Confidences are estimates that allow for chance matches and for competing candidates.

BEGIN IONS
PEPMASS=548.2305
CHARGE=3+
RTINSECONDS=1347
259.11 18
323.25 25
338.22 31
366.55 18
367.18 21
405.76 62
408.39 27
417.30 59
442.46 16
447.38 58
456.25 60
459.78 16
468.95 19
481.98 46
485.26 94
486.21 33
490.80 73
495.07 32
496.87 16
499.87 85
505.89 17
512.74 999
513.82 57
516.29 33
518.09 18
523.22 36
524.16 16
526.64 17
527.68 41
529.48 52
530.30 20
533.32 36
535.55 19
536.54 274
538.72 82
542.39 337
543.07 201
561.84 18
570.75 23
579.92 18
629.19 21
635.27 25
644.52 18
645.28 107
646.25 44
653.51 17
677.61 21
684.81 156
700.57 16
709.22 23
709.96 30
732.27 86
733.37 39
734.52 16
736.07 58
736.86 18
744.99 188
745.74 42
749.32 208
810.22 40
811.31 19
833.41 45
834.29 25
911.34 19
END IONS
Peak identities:
338.22	y(2) +YR
485.26	y(3) +F
645.28	y(4) +C(cam)
732.27	y(5) +S
833.41	y(6) +T
481.98	y(7)++ +E
629.19	y(10)++ +HTG
709.22	y(11)++ +C(cam)
744.99	y(12)++ +A
523.22	b(5)
810.22	b(8) +TGE
405.76	b(8)++
456.25	b(9)++ +T
499.87	b(10)++ +S
542.39	precursor-H2O+++
486.21	y(3) isotope
524.16	b(5) isotope
646.25	y(4) isotope
733.37	y(5) isotope
811.31	b(8) isotope
834.29	y(6) isotope
Putative IDs:
1. GPAC(cam)HTGETSC(cam)FYR, probability 99%
Modified residues: carbamidomethylation on C4 and carbamidomethylation on C11; Elemental formula: C68H99N21O23S2; Calculated monoisotopic mass: 1641.6664 Da; Share of listed intensity explained: 33%; Bonds covered: 10 of 13; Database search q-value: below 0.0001; Residues the ladder does not order: G1-P2, T6-G7, Y13-R14

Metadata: Sample origin: Eubacterium limosum. The proteins underwent trypsin digestion. Spectra from Orbitrap Fusion. Expect fragment mass errors of up to 0.5 m/z.